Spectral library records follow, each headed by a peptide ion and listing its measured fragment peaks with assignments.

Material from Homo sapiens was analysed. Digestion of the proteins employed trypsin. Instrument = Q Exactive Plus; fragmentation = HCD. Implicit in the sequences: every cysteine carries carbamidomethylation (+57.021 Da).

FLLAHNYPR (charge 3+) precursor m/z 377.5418
• 103.054		4
• 110.072		29 imm(H)
• 112.087		2 imm(R-NH3)
• 120.081		100 imm(F)
• 129.102		5
• 130.087		2
• 136.076		9 imm(Y)
• 138.066		2
• 146.060		2
• 147.113		4
• 155.118		1
• 157.134		3 int(LA-CO)
• 158.093		2 y1-NH3
• 166.061		2
• 175.119		10 y1
• 177.102		7
• 181.108		3 int(AH-CO)
• 183.149		1
• 185.129		1 int(LA)
• 185.165		3
• 192.076		2
• 199.180		7 int(LL-CO)
• 209.104		8 int(AH)
• 227.175		4 int(LL)
• 233.165		14 a2
• 249.159		2
• 252.109		3 int(HN)
• 255.144		5 y2-NH3
• 261.160		2 b2
• 262.151		1
• 272.171		5 y2
• 275.596		1
• 282.120		2
• 301.969		2
• 304.176		2
• 315.117		1
• 317.990		2
• 322.188		3 int(LAH)
• 335.158		1 y5-NH3^2
• 343.672		22 y5^2
• 361.672		2
• 375.235		1
• 379.192		9 y6^2
• 415.173		1 int(HNY)
• 418.214		2
• 435.234		7 y3
• 475.306		2
• 476.308		2
• 492.775		2
• 521.281		2
• 522.285		3
• 532.250		2 y4-NH3
• 536.342		2
• 549.278		27 y4
• 560.247		2
• 585.371		1
• 589.389		1
• 599.282		1
• 634.368		3
• 635.370		3
• 647.238		3
• 669.316		1 y5-NH3
• 686.338		11 y5
• 757.375		11 y6
How sure: 0.99